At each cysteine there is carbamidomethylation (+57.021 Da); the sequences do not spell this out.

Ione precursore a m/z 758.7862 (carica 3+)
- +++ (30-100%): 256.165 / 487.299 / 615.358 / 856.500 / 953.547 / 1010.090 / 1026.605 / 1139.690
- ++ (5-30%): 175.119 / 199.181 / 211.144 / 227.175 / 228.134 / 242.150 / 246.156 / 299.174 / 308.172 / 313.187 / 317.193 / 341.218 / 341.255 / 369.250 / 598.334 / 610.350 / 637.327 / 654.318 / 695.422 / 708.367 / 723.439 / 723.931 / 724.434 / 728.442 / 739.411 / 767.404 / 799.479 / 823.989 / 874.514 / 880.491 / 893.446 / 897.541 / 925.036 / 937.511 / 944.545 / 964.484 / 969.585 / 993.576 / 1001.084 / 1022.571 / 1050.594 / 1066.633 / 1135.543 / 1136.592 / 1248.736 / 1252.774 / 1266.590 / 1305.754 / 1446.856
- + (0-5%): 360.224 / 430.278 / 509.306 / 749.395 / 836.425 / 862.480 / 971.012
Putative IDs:
- AALLGTTSLGHIIGIGAIQGLAAR	firm
Elemental formula: C101H176N30O29 | Calculated monoisotopic mass: 2273.3219 Da | Backbone bonds with an ion: 21 of 23 | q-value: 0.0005 | Neutral mass: 2273.337 Da | Specificity: one end was not made by the enzyme
Assignments: 175.119 is y1, 246.156 is y2, 317.193 is y3, 430.278 is y4, 487.299 is y5, 615.358 is y6, 728.442 is y7, 799.479 is y8, 856.500 is y9, 969.585 is y10, 1026.605 is y11, 1139.690 is y12, 1252.774 is y13, 695.422 is y14^2, 1446.856 is y15, 723.931 is y15^2, 823.989 is y17^2, 874.514 is y18^2, 925.036 is y19^2, 953.547 is y20^2, 1010.090 is y21^2, 1066.633 is y22^2, 256.165 is b3, 369.250 is b4, 1022.571 is b11, 1248.736 is b13, 1305.754 is b14, 598.334 is y6-17, 944.545 is y20-18^2, 1001.084 is y21-18^2, 509.306 is b6-18, 610.350 is b7-18, 341.255 is a4, 199.181 is int(LL-28), 227.175 is int(LL), 228.134 is int(GIG), 242.150 is int(IQ), 299.174 is int(IQG), 308.172 is int(LGH), 313.187 is int(AIQ), 341.218 is int(IGIG), 724.434 is y15^2 M+1

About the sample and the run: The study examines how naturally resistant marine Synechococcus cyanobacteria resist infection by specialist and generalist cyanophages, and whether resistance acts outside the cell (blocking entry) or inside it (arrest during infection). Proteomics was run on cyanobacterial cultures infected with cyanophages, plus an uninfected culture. Conditions of this sample: organism: Synechococcus; treatment: cyanophage infection. The proteins underwent trypsin digestion. Fragment spectra were generated by HCD and measured on Q Exactive.